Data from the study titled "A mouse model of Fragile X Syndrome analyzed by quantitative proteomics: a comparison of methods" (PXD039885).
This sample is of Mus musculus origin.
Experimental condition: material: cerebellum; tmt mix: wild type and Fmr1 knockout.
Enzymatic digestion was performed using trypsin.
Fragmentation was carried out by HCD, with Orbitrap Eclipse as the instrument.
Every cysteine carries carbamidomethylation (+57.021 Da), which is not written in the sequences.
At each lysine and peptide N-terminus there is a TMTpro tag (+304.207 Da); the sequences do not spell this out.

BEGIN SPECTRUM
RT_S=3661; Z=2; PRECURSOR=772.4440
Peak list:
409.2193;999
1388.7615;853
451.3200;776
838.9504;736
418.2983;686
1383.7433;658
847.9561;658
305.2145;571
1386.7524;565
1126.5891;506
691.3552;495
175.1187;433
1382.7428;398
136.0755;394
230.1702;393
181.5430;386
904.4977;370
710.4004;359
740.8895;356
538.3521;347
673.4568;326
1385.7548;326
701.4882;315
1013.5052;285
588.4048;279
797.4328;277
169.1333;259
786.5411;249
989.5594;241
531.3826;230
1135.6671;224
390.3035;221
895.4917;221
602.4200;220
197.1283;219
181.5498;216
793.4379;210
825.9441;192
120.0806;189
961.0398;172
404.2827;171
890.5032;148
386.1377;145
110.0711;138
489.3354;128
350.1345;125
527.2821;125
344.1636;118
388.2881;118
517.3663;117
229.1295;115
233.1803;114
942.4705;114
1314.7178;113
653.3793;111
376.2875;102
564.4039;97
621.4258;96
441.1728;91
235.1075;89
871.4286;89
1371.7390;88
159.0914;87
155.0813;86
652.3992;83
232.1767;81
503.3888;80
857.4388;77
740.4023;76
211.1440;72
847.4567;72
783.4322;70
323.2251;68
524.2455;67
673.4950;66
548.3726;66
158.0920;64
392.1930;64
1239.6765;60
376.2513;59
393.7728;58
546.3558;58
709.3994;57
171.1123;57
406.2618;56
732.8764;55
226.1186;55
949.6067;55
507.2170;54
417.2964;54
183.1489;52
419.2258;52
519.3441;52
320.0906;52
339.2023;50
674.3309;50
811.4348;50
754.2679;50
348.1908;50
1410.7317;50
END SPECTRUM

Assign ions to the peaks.
175.1187 -> y1 +R; 409.2193 -> y3 +YA; 524.2455 -> y4 +D; 871.4286 -> y7 +IYA; 942.4705 -> y8 +A; 1013.5052 -> y9 +A; 1126.5891 -> y10 +I; 418.2983 -> b1 +L; 531.3826 -> b2 +I; 602.4200 -> b3 +A; 673.4568 -> b4 +A; 786.5411 -> b5 +I; 949.6067 -> b6 +Y; 1135.6671 -> b8 +AD; 158.0920 -> y1-NH3; 229.1295 -> y2-NH3; 392.1930 -> y3-NH3; 507.2170 -> y4-NH3; 390.3035 -> a1; 503.3888 -> a2; 348.1908 -> int. AIY; 350.1345 -> int. YAD; 419.2258 -> int. AAIY; 136.0755 -> Imm-Y; 305.2145 -> tag ion

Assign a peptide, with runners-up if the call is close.
LIAAIYADYAR
Match probability: 99%

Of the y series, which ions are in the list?
y1, y3, y4, y7, y8, y9 and y10.

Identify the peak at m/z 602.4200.
m/z 602.4200, ion b3, the first 3 residues (LIA), charge 1+.

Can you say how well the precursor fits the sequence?
Theory gives m/z 772.4438; the error is then +0.2 ppm.

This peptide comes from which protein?
WD repeat-containing protein 11 (Wdr11, Q8K1X1), residues 1174 to 1184.